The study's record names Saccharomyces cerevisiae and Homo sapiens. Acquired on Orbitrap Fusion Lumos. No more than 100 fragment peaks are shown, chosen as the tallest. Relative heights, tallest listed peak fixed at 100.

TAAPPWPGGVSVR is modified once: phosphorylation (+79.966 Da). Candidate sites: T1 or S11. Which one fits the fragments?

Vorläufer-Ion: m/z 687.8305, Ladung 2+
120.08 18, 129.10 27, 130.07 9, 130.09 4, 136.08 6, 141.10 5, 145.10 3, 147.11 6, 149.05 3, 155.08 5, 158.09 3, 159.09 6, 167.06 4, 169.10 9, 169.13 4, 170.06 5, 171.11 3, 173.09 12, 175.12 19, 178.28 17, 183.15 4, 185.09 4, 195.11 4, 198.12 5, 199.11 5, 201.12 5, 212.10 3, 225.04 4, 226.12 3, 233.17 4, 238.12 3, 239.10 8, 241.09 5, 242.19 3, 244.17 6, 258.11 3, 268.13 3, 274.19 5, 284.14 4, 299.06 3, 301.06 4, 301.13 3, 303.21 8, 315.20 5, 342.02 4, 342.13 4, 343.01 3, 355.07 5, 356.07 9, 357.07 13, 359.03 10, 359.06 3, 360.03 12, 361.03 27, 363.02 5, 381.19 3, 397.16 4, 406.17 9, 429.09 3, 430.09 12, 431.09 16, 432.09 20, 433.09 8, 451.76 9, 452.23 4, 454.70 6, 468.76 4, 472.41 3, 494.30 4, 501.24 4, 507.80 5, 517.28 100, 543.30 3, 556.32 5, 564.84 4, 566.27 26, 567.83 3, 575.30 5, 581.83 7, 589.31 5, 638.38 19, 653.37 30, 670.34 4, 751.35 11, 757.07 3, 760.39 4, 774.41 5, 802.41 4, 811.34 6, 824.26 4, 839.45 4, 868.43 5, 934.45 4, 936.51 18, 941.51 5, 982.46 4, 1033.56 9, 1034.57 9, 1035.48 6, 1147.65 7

The position is S11, as in TAAPPWPGGVS(+79.97)VR. The signal assigned to b2 at 173.09, y10++ at 566.27 and y7 at 751.35 is compatible with S11 and not with T1.

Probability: 99%
Peak identities:
  145.10 a2
  155.08 b2-H2O
  158.09 y1-NH3
  159.09 imm. W
  173.09 b2
  175.12 y1
  212.10 PGG internal
  226.12 b3-H2O
  274.19 y2
  381.19 PPW internal
  452.23 APPW internal
  468.76 y9-H3PO4++
  517.28 y10-H3PO4++
  556.32 y6-H3PO4
  566.27 y10++
  653.37 y7-H3PO4
  751.35 y7
  839.45 y8-H3PO4
  936.51 y9-H3PO4
  1033.56 y10-H3PO4
  1034.57 y10-H3PO4 M+1